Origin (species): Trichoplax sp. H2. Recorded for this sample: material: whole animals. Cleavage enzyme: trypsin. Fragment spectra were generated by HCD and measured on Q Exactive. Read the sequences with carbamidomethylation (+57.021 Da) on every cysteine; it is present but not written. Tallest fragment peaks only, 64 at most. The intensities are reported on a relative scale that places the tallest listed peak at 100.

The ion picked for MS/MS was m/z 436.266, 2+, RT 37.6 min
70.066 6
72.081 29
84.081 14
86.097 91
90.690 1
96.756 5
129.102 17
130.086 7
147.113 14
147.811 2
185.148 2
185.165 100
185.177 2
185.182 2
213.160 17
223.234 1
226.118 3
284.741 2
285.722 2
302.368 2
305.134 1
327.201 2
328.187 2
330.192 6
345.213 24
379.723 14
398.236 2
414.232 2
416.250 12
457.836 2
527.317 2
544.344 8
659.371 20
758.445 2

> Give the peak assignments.
147.113: y1 +K, 345.213: y3 +PT, 416.250: y4 +A, 544.344: y5 +K, 659.371: y6 +D, 330.192: y6++, 758.445: y7 +V, 379.723: y7++, 213.160: b2 +LV, 328.187: b3 +D, 527.317: b5 +KA, 129.102: y1-H2O, 130.086: y1-NH3, 327.201: y3-H2O, 398.236: y4-H2O, 185.165: a2, 414.232: internal-VDKA, 70.066: immonium P, 72.081: immonium V, 84.081: immonium K-NH3, 86.097: immonium L/I

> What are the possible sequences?
LVDKAPTK, 0.99

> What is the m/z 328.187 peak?
m/z 328.187 is due to b3, that is, the first 3 residues (LVD), charge 1+.

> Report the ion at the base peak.
That's a2 at m/z 185.165, in other words the first 2 residues (LV), charge 1+, minus CO.

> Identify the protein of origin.
Probable glycerol kinase (TRIADDRAFT_20207, B3RIG4, Trichoplax adhaerens), residues 122 to 129.